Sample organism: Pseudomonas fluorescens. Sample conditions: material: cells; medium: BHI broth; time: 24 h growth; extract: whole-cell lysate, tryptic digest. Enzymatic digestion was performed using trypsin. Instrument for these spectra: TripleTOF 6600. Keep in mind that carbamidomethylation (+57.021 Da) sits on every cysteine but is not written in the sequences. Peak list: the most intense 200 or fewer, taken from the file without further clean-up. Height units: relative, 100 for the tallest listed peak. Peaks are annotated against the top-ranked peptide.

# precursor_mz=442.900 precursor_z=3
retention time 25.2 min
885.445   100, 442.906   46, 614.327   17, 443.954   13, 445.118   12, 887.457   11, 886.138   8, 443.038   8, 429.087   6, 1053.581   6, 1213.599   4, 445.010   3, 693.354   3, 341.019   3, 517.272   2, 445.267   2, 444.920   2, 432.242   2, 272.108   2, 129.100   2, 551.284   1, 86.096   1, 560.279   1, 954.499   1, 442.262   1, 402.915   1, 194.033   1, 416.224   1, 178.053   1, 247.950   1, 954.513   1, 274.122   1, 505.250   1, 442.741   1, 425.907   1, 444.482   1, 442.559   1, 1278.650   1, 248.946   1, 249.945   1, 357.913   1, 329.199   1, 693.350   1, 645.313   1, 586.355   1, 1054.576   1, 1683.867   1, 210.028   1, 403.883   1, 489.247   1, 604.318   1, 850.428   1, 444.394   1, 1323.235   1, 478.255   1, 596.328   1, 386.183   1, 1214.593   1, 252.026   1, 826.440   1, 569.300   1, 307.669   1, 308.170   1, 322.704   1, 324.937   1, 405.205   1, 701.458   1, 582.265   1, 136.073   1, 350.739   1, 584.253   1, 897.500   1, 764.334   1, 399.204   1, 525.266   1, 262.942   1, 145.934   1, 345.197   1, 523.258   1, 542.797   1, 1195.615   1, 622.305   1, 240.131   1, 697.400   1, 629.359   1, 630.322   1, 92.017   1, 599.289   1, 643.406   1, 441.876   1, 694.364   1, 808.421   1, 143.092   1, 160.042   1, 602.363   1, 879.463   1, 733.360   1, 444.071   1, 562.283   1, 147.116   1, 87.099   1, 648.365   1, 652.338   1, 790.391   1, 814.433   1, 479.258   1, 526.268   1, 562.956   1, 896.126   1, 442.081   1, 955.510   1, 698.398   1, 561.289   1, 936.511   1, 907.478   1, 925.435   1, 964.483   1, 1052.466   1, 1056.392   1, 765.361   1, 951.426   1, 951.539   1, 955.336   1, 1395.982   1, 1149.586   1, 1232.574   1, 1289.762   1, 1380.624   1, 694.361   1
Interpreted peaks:
| m/z | ion |
|---|---|
| 1053.581 | y10 |
| 1213.599 | y11 |
| 432.242 | y4 |
| 551.284 | y5-18 |
| 86.096 | immonium L/I |
| 954.499 | y9 |
| 274.122 | b2 |
| 1054.576 | y10 isotope |
| 1214.593 | y11 isotope |
| 826.440 | y7 |
| 569.300 | y5 |
| 405.205 | y7-17^2+ |
| 345.197 | a3 |
| 697.400 | y6 |
| 808.421 | y7-18 |
| 879.463 | y8-18 |
| 87.099 | immonium L/I isotope |
| 955.510 | y9 isotope |
| 698.398 | y6 isotope |
Candidate sequences:
- ICVGAEKHPTSK (prob. 0.90)
Mods: only the fixed ones | Molecular formula: C56H95N17O18S | Calculated mass: 1325.6762 Da | Cleavages seen: 7 of 11 | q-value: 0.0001 | Observed mass: 1325.678 Da | Order taken from the database: G4-A5, P9-K12